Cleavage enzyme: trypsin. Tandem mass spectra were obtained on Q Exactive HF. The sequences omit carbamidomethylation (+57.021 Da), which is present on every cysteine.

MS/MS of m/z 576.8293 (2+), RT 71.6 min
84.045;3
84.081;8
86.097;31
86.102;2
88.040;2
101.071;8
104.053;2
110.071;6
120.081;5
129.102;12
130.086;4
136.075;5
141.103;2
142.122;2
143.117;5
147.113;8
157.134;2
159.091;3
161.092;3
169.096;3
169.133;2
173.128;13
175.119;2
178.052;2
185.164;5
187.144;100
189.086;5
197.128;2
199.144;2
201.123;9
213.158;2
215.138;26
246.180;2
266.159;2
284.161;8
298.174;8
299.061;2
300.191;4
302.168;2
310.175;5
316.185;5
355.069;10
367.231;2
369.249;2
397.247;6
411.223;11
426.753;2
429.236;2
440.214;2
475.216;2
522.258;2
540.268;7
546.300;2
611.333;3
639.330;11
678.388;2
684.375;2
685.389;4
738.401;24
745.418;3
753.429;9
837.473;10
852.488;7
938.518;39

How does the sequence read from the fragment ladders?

Precursor record: m/z 576.8293 | charge 2+ | neutral mass 1151.644 Da.

With water plus a proton (19.018) as the starting point, the y ladder from the C-terminus reads:
y1 147.113: +128.095 = K
y2 310.175: +163.062 = Y
y3 411.223: +101.048 = T
y4 540.268: +129.045 = E
y5 639.330: +99.062 = V
y6 738.401: +99.071 = V
y7 837.473: +99.072 = V
y8 938.518: +101.045 = T
Subtract the last y ion from the whole peptide (MH+): 214.13 = a mass that would fit L/I + T

b series, reading in from the N-terminus, initial value a proton (1.007):
b2 215.138: +214.131 = a mass that would fit L/I + T
b3 316.185: +101.047 = T

What the steps support is <214.131>TVVVETYK; they leave the rest open.

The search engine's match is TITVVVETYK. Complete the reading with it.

214.131: TI, 214.132 by calculation
Total: 1151.644 Da calculated, 1151.644 Da from the precursor.

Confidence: 99%
Matched peaks: immonium E-H2O = 84.045, immonium K-NH3 = 84.081, immonium L/I = 86.097, y1-H2O = 129.102, y1-NH3 = 130.086, immonium Y = 136.075, y1 = 147.113, internal-TV-CO = 173.128, a2 = 187.144, b2-H2O = 197.128, internal-VV = 199.144, internal-TV = 201.123, b2 = 215.138, b3-H2O = 298.174, internal-TVV = 300.191, y2 = 310.175, b3 = 316.185, b4-H2O = 397.247, y3 = 411.223, internal-VVET = 429.236, y4-H2O = 522.258, y4 = 540.268, y5 = 639.330, y6 = 738.401, y7 = 837.473, y8 = 938.518